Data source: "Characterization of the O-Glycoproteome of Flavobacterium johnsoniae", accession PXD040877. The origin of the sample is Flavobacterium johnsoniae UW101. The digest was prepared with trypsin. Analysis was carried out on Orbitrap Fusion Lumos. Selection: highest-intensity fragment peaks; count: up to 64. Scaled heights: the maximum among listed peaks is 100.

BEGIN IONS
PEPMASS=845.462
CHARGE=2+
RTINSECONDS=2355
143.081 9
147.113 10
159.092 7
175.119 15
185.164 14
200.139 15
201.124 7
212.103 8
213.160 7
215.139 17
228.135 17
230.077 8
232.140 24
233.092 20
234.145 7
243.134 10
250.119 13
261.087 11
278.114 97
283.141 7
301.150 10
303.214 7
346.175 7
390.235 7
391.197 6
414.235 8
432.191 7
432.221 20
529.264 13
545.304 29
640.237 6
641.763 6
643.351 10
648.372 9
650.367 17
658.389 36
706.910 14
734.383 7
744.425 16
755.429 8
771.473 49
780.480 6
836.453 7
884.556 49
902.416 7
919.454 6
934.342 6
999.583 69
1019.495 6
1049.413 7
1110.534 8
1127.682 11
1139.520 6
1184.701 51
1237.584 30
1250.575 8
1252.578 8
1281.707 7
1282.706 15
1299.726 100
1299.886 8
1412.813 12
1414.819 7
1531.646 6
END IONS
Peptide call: YNIN[Deamidated]GKDIIILAEGR
Probability correct: 0.99
Modified residues: deamidation on N4
Chemical formula: C75H124N20O24
Bonds covered: 12 of 14
Order not fixed by the main ion series: Y1-N2, A12-E13
Marked peaks: [(175.119, "y1"), (232.140, "y2"), (432.221, "y4"), (545.304, "y5"), (658.389, "y6"), (771.473, "y7"), (884.556, "y8"), (999.583, "y9"), (1127.682, "y10"), (1184.701, "y11"), (1299.726, "y12"), (650.367, "y12++"), (1412.813, "y13"), (706.910, "y13++"), (278.114, "b2"), (391.197, "b3"), (919.454, "b8"), (1281.707, "y12-H2O"), (1282.706, "y12-NH3"), (261.087, "b2-NH3"), (250.119, "a2"), (836.453, "p-H2O++"), (200.139, "internal NI-CO"), (228.135, "internal NI"), (301.150, "internal N[Deamidated]GK"), (414.235, "internal IN[Deamidated]GK")]